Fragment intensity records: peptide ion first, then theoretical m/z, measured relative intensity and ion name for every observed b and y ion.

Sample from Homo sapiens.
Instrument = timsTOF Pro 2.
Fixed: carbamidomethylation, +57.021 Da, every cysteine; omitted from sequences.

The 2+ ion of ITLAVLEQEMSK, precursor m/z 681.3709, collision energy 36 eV
215.139 ; intensité 68 [b2]
498.329 ; intensité 14 [b5]
864.413 ; intensité 100 [y7]
963.482 ; intensité 7 [y8]
1034.519 ; intensité 47 [y9]
1147.603 ; intensité 27 [y10]

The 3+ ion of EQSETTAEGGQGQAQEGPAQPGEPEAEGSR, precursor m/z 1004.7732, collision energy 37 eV
474.183 ; intensité 27 [b4]
514.736 ; intensité 29 [y10^2]
519.252 ; intensité 3 [y5]
575.231 ; intensité 24 [b5]
662.810 ; intensité 19 [y13^2]
676.278 ; intensité 18 [b6]
745.348 ; intensité 100 [y7]
755.842 ; intensité 51 [y15^2]
874.390 ; intensité 15 [y8]
876.358 ; intensité 19 [b8]
919.419 ; intensité 23 [y18^2]
931.412 ; intensité 22 [y9]
933.380 ; intensité 37 [b9]
1028.464 ; intensité 31 [y10]
1068.981 ; intensité 37 [y22^2]
1118.460 ; intensité 31 [b11]
1133.502 ; intensité 45 [y23^2]
1227.560 ; intensité 9 [y12]
1303.540 ; intensité 17 [b13]
1324.613 ; intensité 30 [y13]
1381.634 ; intensité 25 [y14]

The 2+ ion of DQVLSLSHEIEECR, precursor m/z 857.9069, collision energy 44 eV
244.093 ; intensité 46 [b2]
335.150 ; intensité 78 [y2]
343.161 ; intensité 100 [b3]
456.245 ; intensité 45 [b4]
543.277 ; intensité 57 [b5]
593.235 ; intensité 37 [y4]
656.361 ; intensité 55 [b6]
706.319 ; intensité 39 [y5]
743.393 ; intensité 23 [b7]
835.361 ; intensité 56 [y6]
880.452 ; intensité 24 [b8]
972.420 ; intensité 34 [y7]
1059.452 ; intensité 38 [y8]
1172.536 ; intensité 80 [y9]
1259.568 ; intensité 37 [y10]
1372.653 ; intensité 36 [y11]

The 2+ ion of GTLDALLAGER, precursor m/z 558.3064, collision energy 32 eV
361.183 ; intensité 31 [y3]
387.187 ; intensité 22 [b4]
432.220 ; intensité 75 [y4]
545.304 ; intensité 69 [y5]
571.309 ; intensité 34 [b6]
658.388 ; intensité 35 [y6]
684.393 ; intensité 4 [b7]
729.425 ; intensité 60 [y7]
844.452 ; intensité 100 [y8]
957.536 ; intensité 30 [y9]